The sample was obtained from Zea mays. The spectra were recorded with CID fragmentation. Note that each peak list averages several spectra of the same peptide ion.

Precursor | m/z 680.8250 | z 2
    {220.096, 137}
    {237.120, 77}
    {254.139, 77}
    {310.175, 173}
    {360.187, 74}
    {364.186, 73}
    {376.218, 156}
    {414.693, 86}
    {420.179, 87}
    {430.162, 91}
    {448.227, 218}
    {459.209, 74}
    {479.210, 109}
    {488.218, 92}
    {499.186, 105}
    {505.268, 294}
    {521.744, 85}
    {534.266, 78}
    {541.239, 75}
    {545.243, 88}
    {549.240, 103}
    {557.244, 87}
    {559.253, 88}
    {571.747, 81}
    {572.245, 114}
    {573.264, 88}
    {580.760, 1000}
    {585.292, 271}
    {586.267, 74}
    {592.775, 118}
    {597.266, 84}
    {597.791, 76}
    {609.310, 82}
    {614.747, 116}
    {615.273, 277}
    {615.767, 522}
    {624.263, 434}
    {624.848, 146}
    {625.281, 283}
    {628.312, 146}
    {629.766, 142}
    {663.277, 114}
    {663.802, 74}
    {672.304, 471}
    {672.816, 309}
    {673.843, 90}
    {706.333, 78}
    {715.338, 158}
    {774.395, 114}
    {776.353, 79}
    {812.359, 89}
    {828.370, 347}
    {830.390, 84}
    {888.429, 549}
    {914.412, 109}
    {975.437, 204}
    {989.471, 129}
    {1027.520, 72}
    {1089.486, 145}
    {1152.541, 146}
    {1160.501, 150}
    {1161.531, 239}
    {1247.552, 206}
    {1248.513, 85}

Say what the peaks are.
448.227	y3 +LC(+57.02)R
585.292	y4 +H
828.370	y6 +NE
414.693	y6^2
975.437	y7 +F
488.218	y7^2
1089.486	y8 +N
545.243	y8^2
1160.501	y9 +A
580.760	y9^2
1247.552	y10 +S
624.263	y10^2
776.353	b7
479.210	y7-H2O^2
571.747	y9-H2O^2
572.245	y9-NH3^2
615.273	y10-H2O^2
615.767	y10-NH3^2
254.139	b3-H2O
672.304	prec-NH3^2
420.179	int(SANF)
672.816	prec-NH3^2 isotope

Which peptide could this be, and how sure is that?
ISANFNEHLC(+57.02)R - high

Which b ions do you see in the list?
b7.

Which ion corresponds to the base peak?
That peak, m/z 580.760, is y9^2: the last 9 residues (ANFNEHLCR), charge 2+.